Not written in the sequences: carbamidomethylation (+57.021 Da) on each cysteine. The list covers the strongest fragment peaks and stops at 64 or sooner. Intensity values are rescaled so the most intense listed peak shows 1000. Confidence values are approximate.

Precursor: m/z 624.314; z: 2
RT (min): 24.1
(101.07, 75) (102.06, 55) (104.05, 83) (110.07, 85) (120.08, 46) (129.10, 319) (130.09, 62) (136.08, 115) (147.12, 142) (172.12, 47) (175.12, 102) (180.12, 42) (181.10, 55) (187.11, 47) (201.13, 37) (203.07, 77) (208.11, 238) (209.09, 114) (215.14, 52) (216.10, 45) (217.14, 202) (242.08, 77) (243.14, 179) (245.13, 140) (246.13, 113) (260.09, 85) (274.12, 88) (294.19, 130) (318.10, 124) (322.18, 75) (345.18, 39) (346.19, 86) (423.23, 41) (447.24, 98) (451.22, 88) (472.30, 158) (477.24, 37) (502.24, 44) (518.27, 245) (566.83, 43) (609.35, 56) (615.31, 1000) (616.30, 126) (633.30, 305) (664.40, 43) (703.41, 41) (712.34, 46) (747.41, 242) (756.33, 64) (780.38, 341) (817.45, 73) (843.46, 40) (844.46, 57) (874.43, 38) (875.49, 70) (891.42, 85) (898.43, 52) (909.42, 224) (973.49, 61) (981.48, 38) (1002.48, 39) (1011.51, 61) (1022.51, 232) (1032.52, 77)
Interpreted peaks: 175.12: y1, 346.19: y3, 447.24: y4, 518.27: y5, 633.30: y6, 780.38: y7, 909.42: y8, 1022.51: y9, 891.42: y8-H2O, 208.11: b2-H2O, 209.09: b2-NH3, 322.18: b3-NH3, 451.22: b4-NH3, 712.34: b6-H2O, 101.07: a1, 615.31: parent-H2O++, 215.14: internal IE-CO, 243.14: internal IE, 102.06: immonium E, 120.08: immonium F
Call: QPIEFDATGNR (prob. 99%)
Elemental formula: C53H82N16O19; Calculated mass: 1246.5942 Da; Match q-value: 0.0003; Protein: Integrin alpha-V (ITGAV, P06756); Position in protein: 98-108; Protein's organism: Homo sapiens; Order taken from the database: Q1-P2, G9-N10

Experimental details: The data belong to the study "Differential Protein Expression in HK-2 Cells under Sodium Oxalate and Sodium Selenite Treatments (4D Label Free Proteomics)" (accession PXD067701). The sample was obtained from Homo sapiens. The sample: strain: HK-2; material: cells; treatment: sodium oxalate. The digestion used trypsin. Fragment spectra were generated by HCD and measured on Q Exactive.